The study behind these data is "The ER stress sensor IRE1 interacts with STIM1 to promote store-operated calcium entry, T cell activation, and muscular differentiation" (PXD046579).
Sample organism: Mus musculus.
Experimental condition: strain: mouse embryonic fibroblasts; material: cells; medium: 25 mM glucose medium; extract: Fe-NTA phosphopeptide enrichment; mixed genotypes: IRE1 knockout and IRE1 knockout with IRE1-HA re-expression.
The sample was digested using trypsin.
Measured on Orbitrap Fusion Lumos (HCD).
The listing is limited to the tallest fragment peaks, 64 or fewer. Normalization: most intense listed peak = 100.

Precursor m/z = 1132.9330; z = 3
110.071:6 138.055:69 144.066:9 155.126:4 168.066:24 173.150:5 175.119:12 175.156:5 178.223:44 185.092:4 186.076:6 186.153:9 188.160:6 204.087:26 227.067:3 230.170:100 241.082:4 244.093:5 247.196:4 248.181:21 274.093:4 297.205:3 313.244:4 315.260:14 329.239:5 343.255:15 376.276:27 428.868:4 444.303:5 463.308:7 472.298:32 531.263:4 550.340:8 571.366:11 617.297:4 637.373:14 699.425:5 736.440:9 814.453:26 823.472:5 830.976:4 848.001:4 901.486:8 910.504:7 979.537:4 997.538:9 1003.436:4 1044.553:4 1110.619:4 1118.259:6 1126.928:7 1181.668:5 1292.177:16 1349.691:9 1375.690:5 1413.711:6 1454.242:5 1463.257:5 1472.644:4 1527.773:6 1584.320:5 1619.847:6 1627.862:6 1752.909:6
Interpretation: [TMT6plex]-IEVQDSSGGTTALRPSASTQALSSSVSSSK[TMT6plex] (secure, 99%)
PTMs: a TMT 6/10/11-plex tag on the N-terminus and a TMT 6/10/11-plex tag on K30 | Elemental formula: C135[13C]8H244N38[15N]2O54 | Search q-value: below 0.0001 | Precursor neutral mass: 3395.777 Da | Stretches of unproven order: S7-A12, L13-R14, P15-T19
What each peak is:
110.071 6 ?
138.055 69 ?
144.066 9 ?
155.126 4 ?
168.066 24 ?
173.150 5 ?
175.119 12 ?
175.156 5 ?
178.223 44 ?
185.092 4 internal-PS
186.076 6 ?
186.153 9 ?
188.160 6 ?
204.087 26 ?
227.067 3 ?
230.170 100 tag ion
241.082 4 ?
244.093 5 internal-QD
247.196 4 ?
248.181 21 ?
274.093 4 ?
297.205 3 ?
313.244 4 ?
315.260 14 a1
329.239 5 ?
343.255 15 b1
376.276 27 y1
428.868 4 ?
444.303 5 a2
463.308 7 y2
472.298 32 b2
531.263 4 ?
550.340 8 y3
571.366 11 b3
617.297 4 ?
637.373 14 y4
699.425 5 b4
736.440 9 y5
814.453 26 b5
823.472 5 y6
830.976 4 ?
848.001 4 ?
901.486 8 b6
910.504 7 y7
979.537 4 ?
997.538 9 y8
1003.436 4 ?
1044.553 4 b19^2
1110.619 4 y9
1118.259 6 ?
1126.928 7 precursor-H2O^3
1181.668 5 y10
1292.177 16 y25^2
1349.691 9 y26^2
1375.690 5 b12
1413.711 6 y27^2
1454.242 5 y28-H2O^2
1463.257 5 y28^2
1472.644 4 ?
1527.773 6 y29^2
1584.320 5 ?
1619.847 6 ?
1627.862 6 b14-NH3
1752.909 6 y16